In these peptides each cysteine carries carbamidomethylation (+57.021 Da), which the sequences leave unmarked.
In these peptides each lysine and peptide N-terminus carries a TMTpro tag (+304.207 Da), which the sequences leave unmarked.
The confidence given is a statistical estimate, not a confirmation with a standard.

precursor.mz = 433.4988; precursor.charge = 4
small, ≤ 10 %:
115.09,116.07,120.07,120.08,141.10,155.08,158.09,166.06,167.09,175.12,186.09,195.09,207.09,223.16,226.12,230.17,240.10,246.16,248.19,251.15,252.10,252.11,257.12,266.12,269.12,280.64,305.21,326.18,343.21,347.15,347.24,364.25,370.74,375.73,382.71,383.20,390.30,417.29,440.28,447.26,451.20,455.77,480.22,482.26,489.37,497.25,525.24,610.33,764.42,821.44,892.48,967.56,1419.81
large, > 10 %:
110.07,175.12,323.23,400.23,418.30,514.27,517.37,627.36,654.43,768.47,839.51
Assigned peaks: y1 175.12; y2 246.16; y3 343.21; y4 400.23; y5 514.27; y6 627.36; y7 764.42; y7++ 382.71; y8 821.44; y9 892.48; y10++ 482.26; b1 418.30; b2 517.37; b3 654.43; b4 768.47; b5 839.51; b6++ 455.77; b7 967.56; y1-NH3 158.09; y3-NH3 326.18; y4-NH3 383.20; y5-NH3 497.25; y6-NH3 610.33; b4-H2O++ 375.73; b6-NH3++ 447.26; a1 390.30; a2 489.37; GP internal 155.08; GH-CO internal 167.09; NA internal 186.09; GH internal 195.09; HL-CO internal 223.16; GPA internal 226.12; HL internal 251.15; HN internal 252.11; NAA internal 257.12; AGH internal 266.12; NGP internal 269.12; immonium H 110.07; cleaved tag 305.21
Likeliest peptide: LVHNAAGHLNGPAR (0.99)
PTMs: only the fixed ones
Calculated monoisotopic mass: 1729.9661 Da
Error: +0.0 ppm
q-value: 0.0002
Precursor neutral mass: 1729.966 Da
Order taken from the database: none

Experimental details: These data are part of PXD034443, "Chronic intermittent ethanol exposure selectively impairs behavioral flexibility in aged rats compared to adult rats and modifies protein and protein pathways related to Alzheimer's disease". The sample was obtained from Rattus norvegicus. The sample: material: hippocampus; time: young adult (8 weeks old at start); tmt mix: ethanol gavage and water gavage rats; fraction: 9. Digestion protease: trypsin. What were the spectra measured on? Q Exactive HF.